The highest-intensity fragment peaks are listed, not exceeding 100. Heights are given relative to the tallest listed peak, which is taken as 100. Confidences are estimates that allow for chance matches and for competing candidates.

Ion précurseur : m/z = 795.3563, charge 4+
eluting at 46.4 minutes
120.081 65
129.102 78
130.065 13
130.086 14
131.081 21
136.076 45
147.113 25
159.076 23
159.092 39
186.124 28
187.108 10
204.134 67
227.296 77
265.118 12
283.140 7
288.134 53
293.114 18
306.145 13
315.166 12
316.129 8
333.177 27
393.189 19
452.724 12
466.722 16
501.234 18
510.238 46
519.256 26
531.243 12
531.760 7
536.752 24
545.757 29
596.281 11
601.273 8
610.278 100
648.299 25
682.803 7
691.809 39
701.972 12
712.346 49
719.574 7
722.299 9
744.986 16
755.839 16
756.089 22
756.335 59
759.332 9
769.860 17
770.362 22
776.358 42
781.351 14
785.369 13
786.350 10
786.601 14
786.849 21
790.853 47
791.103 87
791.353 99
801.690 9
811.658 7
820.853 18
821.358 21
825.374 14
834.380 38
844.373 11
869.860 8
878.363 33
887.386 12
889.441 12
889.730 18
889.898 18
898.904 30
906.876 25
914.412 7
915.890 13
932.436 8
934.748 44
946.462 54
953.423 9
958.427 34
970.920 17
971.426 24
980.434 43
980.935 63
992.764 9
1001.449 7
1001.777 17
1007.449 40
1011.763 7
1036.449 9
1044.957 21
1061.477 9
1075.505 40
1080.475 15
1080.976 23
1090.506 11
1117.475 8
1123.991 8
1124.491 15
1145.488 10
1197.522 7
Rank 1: GTFAHRDFSAEYEEDGKYEGLQEWEGK
Confidence in the match: 99%
PTMs: none; Precursor mass error: +0.3 ppm; From protein: Apolipoprotein B-100 (APOB, P04114); Taxon: Homo sapiens; Neutral mass: 3177.396 Da
Ions assigned:
F immonium: 120.08
y1-18: 129.10
y1-17: 130.09
a2: 131.08
Y immonium: 136.08
y1: 147.11
b2: 159.08
W immonium: 159.09
y2-18: 186.12
y2-17: 187.11
y2: 204.13
int EY-28: 265.12
b3-18: 288.13
int EY: 293.11
b3: 306.15
y3-18: 315.17
int EW: 316.13
y3: 333.18
b7^2: 393.19
b8^2: 466.72
b9-18^2: 501.23
b9^2: 510.24
y4: 519.26
b10-18^2: 536.75
b10^2: 545.76
b11-18^2: 601.27
b11^2: 610.28
y5: 648.30
b12-18^2: 682.80
b12^2: 691.81
b18^3: 701.97
y12^2: 712.35
b19^3: 744.99
y25^4: 755.84
y25^4 iso1: 756.09
b13^2: 756.34
y6-17: 759.33
y13^2: 769.86
y13^2 iso1: 770.36
y6: 776.36
b7: 785.37
parent-18^4: 790.85
parent-17^4: 791.10
parent-17^4 iso1: 791.35
b21^3: 801.69
b14^2: 820.85
b14^2 iso1: 821.36
y14-18^2: 825.37
y14^2: 834.38
b22^3: 844.37
b15-17^2: 869.86
b15^2: 878.36
b23^3: 887.39
y7: 889.44
y15-18^2: 889.90
y15^2: 898.90
b16^2: 906.88
b8: 932.44
y23^3: 934.75
y8: 946.46
y24^3: 958.43
b17^2: 970.92
y16-18^2: 971.43
y16^2: 980.43
y16^2 iso1: 980.94
y25^3: 1007.45
y17-17^2: 1036.45
y17^2: 1044.96
y9: 1075.51
y18^2: 1080.48
y18^2 iso1: 1080.98
b10: 1090.51
y19^2: 1123.99
y19^2 iso1: 1124.49
b20^2: 1145.49
y20^2: 1197.52

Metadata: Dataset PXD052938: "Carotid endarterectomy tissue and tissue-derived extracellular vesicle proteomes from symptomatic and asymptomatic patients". Sample from Homo sapiens. The protease here was trypsin. MS2 spectra: HCD, acquired on Orbitrap Exploris 480.